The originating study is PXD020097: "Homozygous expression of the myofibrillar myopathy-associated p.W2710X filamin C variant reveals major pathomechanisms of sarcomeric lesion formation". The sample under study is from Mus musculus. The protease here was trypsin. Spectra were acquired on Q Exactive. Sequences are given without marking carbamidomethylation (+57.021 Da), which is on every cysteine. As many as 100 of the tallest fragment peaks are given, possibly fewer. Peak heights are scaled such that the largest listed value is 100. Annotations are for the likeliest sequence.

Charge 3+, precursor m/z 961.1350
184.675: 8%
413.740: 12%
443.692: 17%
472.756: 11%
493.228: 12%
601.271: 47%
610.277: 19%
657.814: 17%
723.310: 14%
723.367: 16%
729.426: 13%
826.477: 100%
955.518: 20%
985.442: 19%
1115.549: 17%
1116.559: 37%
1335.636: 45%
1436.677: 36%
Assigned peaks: y(8) at 826.477 | b(11)-H2O²⁺ at 601.271 | y(12) at 1335.636 | y(13) at 1436.677 | y(9) at 955.518 | b(11)²⁺ at 610.277 | b(9) at 985.442 | b(12)-H2O²⁺ at 657.814 | b(8)²⁺ at 443.692 | y(10) at 1115.549 | b(13)²⁺ at 723.367 | b(7) at 723.310 | y(7) at 729.426 | b(9)²⁺ at 493.228 | y(8)²⁺ at 413.740
Candidate: ARHGGEDYVFSLLTGYCEPPTGVSLR
Assignment confidence: 0.90
Also possible: none
Modifications: only the fixed ones | Chemical formula: C127H193N35O40S | Theoretical neutral mass: 2880.3865 Da | Precursor error: -1.1 ppm | Intensity explained: 88% | Bond coverage: 10 of 25 | Observed mass: 2880.383 Da | Stretches of unproven order: A1-D7, F10-S11, G15-Y16, P20-R26